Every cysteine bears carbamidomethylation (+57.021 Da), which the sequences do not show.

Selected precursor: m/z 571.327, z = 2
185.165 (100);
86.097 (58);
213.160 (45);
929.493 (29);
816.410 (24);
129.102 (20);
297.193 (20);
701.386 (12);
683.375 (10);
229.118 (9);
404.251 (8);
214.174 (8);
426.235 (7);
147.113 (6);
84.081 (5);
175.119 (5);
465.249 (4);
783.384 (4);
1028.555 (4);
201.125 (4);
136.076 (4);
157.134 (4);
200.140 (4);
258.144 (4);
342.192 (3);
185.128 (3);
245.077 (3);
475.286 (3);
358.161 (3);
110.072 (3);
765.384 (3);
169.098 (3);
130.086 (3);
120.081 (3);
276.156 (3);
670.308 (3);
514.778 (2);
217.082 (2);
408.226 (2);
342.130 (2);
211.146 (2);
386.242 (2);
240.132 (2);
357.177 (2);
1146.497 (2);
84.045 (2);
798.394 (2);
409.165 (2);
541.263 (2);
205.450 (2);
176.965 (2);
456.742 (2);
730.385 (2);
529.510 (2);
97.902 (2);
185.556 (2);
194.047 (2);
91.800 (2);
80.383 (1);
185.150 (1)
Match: LVIDEPAKEK, near certain
Mods: none
Formula: C51H88N12O17
Theoretical neutral mass: 1140.6390 Da
Share of listed intensity explained: 86%
Backbone bonds with an ion: 8 of 9
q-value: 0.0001
Protein: Hepatoma-derived growth factor (Hdgf, P51859)
Observed mass: 1140.639 Da
Explained peaks: 84.045: imm E-H2O | 84.081: imm K-NH3 | 86.097: imm L/I | 129.102: y1-H2O | 130.086: y1-NH3 | 147.113: y1 | 169.098: PA internal | 185.165: a2 | 200.140: AK internal | 201.125: ID-CO internal | 213.160: b2 | 217.082: DE-CO internal | 229.118: ID internal | 245.077: DE internal | 258.144: y2-H2O | 276.156: y2 | 297.193: PAK internal | 342.130: DEP internal | 342.192: y6-H2O^2+ | 358.161: IDE internal | 386.242: y3-H2O | 404.251: y3 | 426.235: EPAK internal | 456.742: y8-NH3^2+ | 465.249: y8^2+ | 475.286: y4 | 514.778: y9^2+ | 683.375: y6-H2O | 701.386: y6 | 798.394: y7-H2O | 816.410: y7 | 929.493: y8 | 1028.555: y9

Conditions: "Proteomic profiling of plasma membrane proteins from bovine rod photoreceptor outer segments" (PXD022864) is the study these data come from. Species in the dataset: Bos taurus and Mus musculus. Enzymatic digestion was performed using trypsin. The instrument was Q Exactive HF, and the fragmentation method was HCD.